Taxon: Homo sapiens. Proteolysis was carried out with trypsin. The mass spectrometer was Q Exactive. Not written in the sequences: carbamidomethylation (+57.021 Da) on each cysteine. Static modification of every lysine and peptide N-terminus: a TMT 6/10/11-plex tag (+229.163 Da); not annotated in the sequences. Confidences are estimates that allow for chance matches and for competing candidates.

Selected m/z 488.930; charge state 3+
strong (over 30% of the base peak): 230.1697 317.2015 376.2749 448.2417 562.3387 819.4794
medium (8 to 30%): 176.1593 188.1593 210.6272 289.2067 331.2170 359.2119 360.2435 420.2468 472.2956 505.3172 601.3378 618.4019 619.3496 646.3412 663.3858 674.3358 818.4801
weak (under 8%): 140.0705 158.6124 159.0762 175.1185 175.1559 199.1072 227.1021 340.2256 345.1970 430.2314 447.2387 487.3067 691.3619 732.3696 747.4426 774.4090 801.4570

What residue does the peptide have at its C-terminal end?
Lysine, K.

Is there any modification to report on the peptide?
No, none.

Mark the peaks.
376.2749 → y1 +K
505.3172 → y2 +E
562.3387 → y3 +G
663.3858 → y4 +T
317.2015 → b1 +S
448.2417 → b2 +M
674.3358 → b4 +PE
487.3067 → y2-H2O
430.2314 → b2-H2O
289.2067 → a1
420.2468 → a2
646.3412 → a4
159.0762 → int TG
199.1072 → int PE-CO
227.1021 → int PE
230.1697 → cleaved tag

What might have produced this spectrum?
1. SMPEQTGEK [99%]

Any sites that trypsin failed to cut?
None present.

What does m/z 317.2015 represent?
m/z: 317.2015 | Ion: b1 | Description: the first residue (S), charge 1+

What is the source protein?
Large ribosomal subunit protein eL30 (RPL30, P62888), residues 107 to 115.